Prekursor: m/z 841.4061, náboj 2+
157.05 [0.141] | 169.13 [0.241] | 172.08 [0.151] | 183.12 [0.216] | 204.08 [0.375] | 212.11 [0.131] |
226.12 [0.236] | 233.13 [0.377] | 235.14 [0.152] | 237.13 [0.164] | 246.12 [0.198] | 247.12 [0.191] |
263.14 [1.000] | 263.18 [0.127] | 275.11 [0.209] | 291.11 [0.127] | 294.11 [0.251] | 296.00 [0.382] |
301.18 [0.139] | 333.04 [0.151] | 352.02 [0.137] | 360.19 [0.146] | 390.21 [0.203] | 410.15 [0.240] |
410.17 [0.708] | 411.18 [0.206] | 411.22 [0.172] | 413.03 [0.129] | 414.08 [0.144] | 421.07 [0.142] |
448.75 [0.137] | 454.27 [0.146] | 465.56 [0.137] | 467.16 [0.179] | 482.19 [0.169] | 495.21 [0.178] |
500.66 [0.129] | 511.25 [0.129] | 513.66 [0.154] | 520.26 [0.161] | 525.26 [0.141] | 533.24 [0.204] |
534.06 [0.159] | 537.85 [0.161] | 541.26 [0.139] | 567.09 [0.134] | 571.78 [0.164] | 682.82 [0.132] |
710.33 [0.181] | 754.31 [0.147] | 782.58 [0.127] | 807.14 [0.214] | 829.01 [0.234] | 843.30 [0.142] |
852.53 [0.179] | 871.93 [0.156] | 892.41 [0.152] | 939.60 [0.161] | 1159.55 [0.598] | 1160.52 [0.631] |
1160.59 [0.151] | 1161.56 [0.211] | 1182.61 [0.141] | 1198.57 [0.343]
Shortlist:
1) YVM[Oxidation]LPVADQENC[Carbamidomethyl]VK, good, 90%
PTMs: oxidation on M3 and carbamidomethylation on C12
Elemental formula: C72H116N18O24S2
Theoretical neutral mass: 1680.7851 Da
Cleavages seen: 5 of 13
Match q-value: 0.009
Fragment matches:
mz,ion
235.14,a2+
263.14,b2+
410.17,b3+
411.18,b3+ M+1
511.25,int(PVADQ)
520.26,y4+
571.78,y10-NH3++
710.33,y12++
892.41,y7+
1159.55,y10+

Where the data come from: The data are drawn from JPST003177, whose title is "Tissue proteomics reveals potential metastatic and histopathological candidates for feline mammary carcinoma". The study profiles the tissue proteome of feline mammary carcinoma to find candidate markers of metastasis and of histological grade and type. Tumour tissues from cats with metastatic and non-metastatic carcinoma, of various grades and types, were analysed by shotgun LC-MS/MS, with control tissues for comparison. Most samples were injected several times. Tissue protein extraction and digestion, shotgun LC-MS/MS proteomics. Conditions of this sample: organism: Felis catus; health: feline mammary carcinoma. Proteolytic enzyme: trypsin.